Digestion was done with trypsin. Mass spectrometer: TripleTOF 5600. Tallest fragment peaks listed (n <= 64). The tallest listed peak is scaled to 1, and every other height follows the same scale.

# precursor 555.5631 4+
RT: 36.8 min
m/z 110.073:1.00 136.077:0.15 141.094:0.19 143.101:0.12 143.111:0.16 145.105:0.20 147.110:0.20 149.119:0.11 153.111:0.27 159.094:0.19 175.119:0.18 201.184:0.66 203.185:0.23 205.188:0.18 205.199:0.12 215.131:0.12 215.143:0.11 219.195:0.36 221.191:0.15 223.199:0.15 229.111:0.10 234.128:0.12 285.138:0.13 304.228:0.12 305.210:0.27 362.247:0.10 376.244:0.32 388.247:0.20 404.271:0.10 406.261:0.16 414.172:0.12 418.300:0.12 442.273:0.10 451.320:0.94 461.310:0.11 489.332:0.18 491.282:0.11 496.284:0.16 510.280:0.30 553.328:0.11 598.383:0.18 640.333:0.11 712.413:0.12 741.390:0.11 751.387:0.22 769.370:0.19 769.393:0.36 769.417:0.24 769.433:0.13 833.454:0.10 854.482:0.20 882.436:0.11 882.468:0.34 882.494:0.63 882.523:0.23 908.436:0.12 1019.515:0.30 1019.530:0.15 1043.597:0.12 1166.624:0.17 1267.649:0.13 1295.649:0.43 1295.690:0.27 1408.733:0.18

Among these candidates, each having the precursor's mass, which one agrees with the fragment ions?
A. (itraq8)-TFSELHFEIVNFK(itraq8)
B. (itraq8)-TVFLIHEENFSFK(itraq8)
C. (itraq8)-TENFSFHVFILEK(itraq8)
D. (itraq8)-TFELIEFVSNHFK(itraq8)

A: (itraq8)-TFSELHFEIVNFK(itraq8).

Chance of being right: 99%
Fragment assignments:
- 451.32: y1
- 598.38: y2
- 406.26: b1
- 553.33: b2
- 769.39: b4
- 882.49: b5
- 1019.53: b6
- 510.28: b6^2+
- 1166.62: b7
- 1295.65: b8
- 1408.73: b9
- 751.39: b4-H2O
- 110.07: immonium H
- 305.21: cleaved tag